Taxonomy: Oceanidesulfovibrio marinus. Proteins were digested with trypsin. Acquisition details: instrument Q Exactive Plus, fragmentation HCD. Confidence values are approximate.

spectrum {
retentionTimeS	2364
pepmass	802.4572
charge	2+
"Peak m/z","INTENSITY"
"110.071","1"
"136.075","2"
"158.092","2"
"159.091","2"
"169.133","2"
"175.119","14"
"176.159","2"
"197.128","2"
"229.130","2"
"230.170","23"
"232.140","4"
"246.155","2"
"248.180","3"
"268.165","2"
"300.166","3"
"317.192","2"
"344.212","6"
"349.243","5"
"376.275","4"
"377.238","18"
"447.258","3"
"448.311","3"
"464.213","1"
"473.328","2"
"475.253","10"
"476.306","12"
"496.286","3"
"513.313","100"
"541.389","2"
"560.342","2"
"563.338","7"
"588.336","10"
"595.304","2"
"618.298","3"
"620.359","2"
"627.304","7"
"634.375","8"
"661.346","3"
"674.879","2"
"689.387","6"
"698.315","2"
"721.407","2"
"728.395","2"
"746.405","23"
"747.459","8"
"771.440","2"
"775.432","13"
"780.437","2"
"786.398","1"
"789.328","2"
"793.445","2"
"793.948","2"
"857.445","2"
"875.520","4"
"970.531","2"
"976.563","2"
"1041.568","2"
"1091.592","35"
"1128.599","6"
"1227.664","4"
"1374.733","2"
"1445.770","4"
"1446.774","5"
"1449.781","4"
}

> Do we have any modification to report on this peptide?
Yes, the peptide bears a TMT 6/10/11-plex tag on the N-terminus.

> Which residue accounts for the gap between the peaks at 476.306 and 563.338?
That is a gap of 87.032, so it matches serine (S) (residue mass 87.032).

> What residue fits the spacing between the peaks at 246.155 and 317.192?
The match is alanine (A): gap 71.037, residue mass 71.037.

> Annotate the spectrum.
158.092 y1-NH3; 169.133 internal PV-CO; 175.119 y1; 197.128 internal PV; 229.130 y2-NH3; 230.170 cleaved tag; 246.155 y2; 268.165 internal PVA; 300.166 y3-NH3; 317.192 y3; 349.243 a1; 377.238 b1; 448.311 a2; 476.306 b2; 496.286 y5-NH3; 513.313 y5; 563.338 b3; 634.375 b4; 747.459 b5; 793.445 p-H2O++; 793.948 p-H2O++ M+1; 857.445 y8; 875.520 b6; 970.531 y9; 976.563 b7; 1041.568 y10; 1091.592 b8; 1128.599 y11; 1227.664 y12

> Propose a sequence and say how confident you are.
[TMT6plex]-FVSALQTDPVAAR [high]

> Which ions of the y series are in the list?
y1, y2, y3, y5, y8, y9, y10, y11 and y12.

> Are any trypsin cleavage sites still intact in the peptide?
Missed sites: 0.

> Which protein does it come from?
ATP-binding protein (E8L03_10125, A0ABX6NF95), residues 91 to 103; the same sequence is also encoded elsewhere (other genes: 1).

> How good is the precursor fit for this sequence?
From the calculated m/z, 802.4539, an error of +4.1 ppm follows.